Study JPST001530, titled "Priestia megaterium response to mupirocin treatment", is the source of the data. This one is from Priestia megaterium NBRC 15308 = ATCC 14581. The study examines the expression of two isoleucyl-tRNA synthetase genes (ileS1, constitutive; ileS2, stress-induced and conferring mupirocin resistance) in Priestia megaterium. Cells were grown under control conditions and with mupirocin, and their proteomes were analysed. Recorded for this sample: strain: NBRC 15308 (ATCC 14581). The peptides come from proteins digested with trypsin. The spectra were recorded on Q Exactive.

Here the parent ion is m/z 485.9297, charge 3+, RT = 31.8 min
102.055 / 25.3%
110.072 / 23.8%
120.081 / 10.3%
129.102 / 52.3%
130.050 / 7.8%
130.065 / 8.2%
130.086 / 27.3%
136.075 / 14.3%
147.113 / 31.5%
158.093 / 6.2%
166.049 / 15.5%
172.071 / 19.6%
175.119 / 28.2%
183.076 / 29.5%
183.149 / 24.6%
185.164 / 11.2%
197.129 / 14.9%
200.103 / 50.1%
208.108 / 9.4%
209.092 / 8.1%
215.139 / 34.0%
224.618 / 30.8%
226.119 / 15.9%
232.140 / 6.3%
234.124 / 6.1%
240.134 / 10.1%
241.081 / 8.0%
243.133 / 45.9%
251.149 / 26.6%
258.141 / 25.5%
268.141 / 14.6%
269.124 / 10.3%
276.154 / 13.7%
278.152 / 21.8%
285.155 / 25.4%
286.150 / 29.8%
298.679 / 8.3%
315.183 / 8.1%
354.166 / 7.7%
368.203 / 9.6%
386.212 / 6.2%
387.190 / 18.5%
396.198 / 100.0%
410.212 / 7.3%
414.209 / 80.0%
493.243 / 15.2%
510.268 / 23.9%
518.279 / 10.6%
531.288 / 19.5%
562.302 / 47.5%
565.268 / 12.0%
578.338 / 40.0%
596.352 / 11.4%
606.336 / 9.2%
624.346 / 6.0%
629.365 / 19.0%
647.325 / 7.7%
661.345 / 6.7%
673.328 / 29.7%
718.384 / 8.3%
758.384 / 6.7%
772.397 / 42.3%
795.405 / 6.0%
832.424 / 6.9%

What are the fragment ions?
147.113: y1
278.152: y2
562.302: y5
718.384: y7
832.424: y8
286.150: b2
414.209: b3
624.346: b5
795.405: b7
129.102: y1-H2O
130.086: y1-NH3
268.141: b2-H2O
269.124: b2-NH3
396.198: b3-H2O
493.243: b4-H2O
606.336: b5-H2O
102.055: a1
386.212: a3
596.352: a5
285.155: int. ING

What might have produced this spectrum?
ERQPINGVGNIMK
Chance of being right: 0.99
Could also be: none

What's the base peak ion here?
The peak at m/z 396.198 comes from b3-H2O, that is, the first 3 residues (ERQ), charge 1+ after loss of water.

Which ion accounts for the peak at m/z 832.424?
The peak at m/z 832.424 is y8: the last 8 residues (NGVGNIMK), charge 1+.